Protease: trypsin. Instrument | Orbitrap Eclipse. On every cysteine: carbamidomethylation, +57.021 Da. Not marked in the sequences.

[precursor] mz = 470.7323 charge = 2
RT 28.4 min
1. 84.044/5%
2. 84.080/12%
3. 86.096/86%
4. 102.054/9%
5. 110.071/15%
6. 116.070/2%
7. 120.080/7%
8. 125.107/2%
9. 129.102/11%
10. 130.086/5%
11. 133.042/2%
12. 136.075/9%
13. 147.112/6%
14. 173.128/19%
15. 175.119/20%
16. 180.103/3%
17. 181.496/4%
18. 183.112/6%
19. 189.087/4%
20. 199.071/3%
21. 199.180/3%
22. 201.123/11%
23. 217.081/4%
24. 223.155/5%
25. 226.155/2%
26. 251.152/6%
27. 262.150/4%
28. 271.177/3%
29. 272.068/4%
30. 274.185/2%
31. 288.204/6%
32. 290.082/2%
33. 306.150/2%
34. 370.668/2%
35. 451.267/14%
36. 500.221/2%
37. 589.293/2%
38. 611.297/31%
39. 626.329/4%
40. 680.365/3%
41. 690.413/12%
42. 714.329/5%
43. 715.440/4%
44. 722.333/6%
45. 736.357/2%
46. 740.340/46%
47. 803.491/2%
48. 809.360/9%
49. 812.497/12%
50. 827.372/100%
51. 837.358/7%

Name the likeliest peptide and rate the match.
LSECYIR (99%)

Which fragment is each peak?
imm. E-18 at 84.04; imm. L/I at 86.10; imm. E at 102.05; imm. C(cam) at 133.04; imm. Y at 136.08; a2 at 173.13; y1 at 175.12; b2-18 at 183.11; internal SE-28 at 189.09; internal SE-18 at 199.07; b2 at 201.12; internal SE at 217.08; y2-17 at 271.18; internal EC-18 at 272.07; y2 at 288.20; internal EC at 290.08; y4^2+ at 306.15; y3 at 451.27; y4 at 611.30; y5-18 at 722.33; y5 at 740.34; y6-18 at 809.36; y6 at 827.37

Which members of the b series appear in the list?
b2.

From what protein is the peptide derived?
U6 snRNA-associated Sm-like protein LSm4 (LSM4, A0A125YMX1), residues 57 to 63.